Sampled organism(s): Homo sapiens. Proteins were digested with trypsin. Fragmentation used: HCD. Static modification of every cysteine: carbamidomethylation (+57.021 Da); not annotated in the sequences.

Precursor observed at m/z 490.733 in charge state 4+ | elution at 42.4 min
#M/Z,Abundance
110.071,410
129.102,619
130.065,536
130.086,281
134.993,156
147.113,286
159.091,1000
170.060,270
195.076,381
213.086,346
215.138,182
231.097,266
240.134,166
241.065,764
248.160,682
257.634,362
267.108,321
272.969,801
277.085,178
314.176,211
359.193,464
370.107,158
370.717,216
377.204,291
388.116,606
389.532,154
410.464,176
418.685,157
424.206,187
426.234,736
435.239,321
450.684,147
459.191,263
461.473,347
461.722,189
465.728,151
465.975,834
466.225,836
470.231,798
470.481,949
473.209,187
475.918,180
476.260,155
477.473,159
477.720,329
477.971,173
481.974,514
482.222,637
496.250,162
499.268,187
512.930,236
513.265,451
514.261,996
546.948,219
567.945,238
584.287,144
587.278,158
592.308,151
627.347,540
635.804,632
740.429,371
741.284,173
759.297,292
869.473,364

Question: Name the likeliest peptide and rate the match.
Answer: EEM[Oxidation]EKNWQELLHETK (confidence 99%)

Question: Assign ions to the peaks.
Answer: 159.091: imm W, 514.261: y4, 426.234: y7-18(2+), 248.160: y2, 129.102: y1-18, 388.116: b3-18, 627.347: y5, 359.193: y3-18, 110.071: imm H, 740.429: y6, 869.473: y7, 257.634: y4(2+), 435.239: y7(2+), 267.108: HE internal, 759.297: b6-18, 377.204: y3, 147.113: y1, 130.086: y1-17, 231.097: a2, 567.945: y13(3+), 370.717: y6(2+), 314.176: y5(2+), 499.268: y8(2+), 475.918: y11(3+), 277.085: EM[Oxidation] internal, 496.250: y4-18, 592.308: y9(2+)

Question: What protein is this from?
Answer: Synaptonemal complex central element protein 3 (SYCE3, A1L190), residues 71 to 85.